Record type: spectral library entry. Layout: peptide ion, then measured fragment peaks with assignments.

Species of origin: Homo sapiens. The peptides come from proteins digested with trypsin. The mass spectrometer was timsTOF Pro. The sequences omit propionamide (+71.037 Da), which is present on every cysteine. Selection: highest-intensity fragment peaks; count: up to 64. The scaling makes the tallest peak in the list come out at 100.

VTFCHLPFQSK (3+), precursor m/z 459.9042
234.144 4 y2
277.099 3
284.123 12
312.112 6 internal CH
314.184 4
345.177 4 y3-NH3
346.186 4
354.153 4
362.206 15 y3
369.648 6
373.185 12 internal PFQ
376.684 3
395.205 4
412.138 3
414.126 4
423.173 4 internal TFC
425.193 15
425.549 3
443.200 4
453.201 7
486.273 3 internal LPFQ
494.252 4
498.251 3
509.279 8 y4
515.767 8 y8 2+
516.259 9
532.230 8
542.216 4
544.275 4
554.273 3
560.224 17
561.237 4
572.265 7 internal FCHL
572.283 4
581.249 4
588.315 13 y5-H2O
598.223 3
606.326 100 y5
623.329 5
629.281 3
630.809 4 y10-H2O 2+
632.311 3
638.255 5
640.285 4
645.317 8
651.228 3
653.334 4
655.311 5
658.426 3
659.295 6 b5
669.316 4
673.314 18
675.315 4
719.406 29 y6
772.387 6 b6
796.375 3
797.375 9
856.469 36 y7
899.423 3
917.433 5
1030.510 8 y8
1088.540 9
1177.587 27 y9
1278.628 27 y10
How sure: very strong, 99%